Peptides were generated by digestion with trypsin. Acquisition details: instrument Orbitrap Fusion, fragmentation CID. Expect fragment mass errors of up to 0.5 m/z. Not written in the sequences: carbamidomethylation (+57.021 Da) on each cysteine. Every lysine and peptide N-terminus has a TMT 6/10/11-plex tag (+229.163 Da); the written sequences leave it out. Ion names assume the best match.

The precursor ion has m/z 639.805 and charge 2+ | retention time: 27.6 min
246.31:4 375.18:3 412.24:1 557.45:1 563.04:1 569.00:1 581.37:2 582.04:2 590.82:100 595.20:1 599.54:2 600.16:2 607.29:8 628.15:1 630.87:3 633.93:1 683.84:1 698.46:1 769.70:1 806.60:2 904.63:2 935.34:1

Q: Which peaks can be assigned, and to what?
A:
246.31: y2 +AR
375.18: y3 +E
806.60: b6-H3PO4
590.82: precursor-H3PO4++
630.87: precursor-H2O++

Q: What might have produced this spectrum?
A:
* S(+79.97)LAHADEAR (confidence 99%)

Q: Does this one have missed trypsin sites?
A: Zero missed sites.

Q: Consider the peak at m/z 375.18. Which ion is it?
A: You are looking at y3 at m/z 375.18, which corresponds to the last 3 residues (EAR), charge 1+.

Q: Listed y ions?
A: y2 and y3.